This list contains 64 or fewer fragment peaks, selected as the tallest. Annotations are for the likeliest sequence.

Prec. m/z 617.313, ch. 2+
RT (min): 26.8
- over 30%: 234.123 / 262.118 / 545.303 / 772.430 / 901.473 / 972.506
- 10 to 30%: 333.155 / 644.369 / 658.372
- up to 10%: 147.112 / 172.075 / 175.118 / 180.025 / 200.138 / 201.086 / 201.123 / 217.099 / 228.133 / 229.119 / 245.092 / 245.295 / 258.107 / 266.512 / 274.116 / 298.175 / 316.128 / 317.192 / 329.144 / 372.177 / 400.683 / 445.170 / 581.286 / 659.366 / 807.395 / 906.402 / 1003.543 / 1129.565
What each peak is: [(175.12, "y1"), (545.30, "y5"), (644.37, "y6"), (772.43, "y7"), (901.47, "y8"), (972.51, "y9"), (262.12, "b2"), (333.16, "b3"), (245.09, "b2-NH3"), (316.13, "b3-NH3"), (445.17, "b4-NH3"), (234.12, "a2"), (200.14, "int(QV-CO)"), (201.09, "int(AE)"), (228.13, "int(QV)"), (258.11, "int(EQ)"), (329.14, "int(AEQ)")]
Top candidate: NFAEQVPSSVR [99%]
PTMs: none
Calculated monoisotopic mass: 1232.6149 Da
Matched intensity: 81%
Backbone bonds with an ion: 6 of 10
Observed mass: 1232.611 Da
Order not fixed by the main ion series: N1-F2, P7-V10

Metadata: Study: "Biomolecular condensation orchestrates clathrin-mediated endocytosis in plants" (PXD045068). Source species: Arabidopsis thaliana. Recorded for this sample: strain: PSB-D; material: cell suspension culture. The digesting enzyme was trypsin. Note that the instrument was Q Exactive.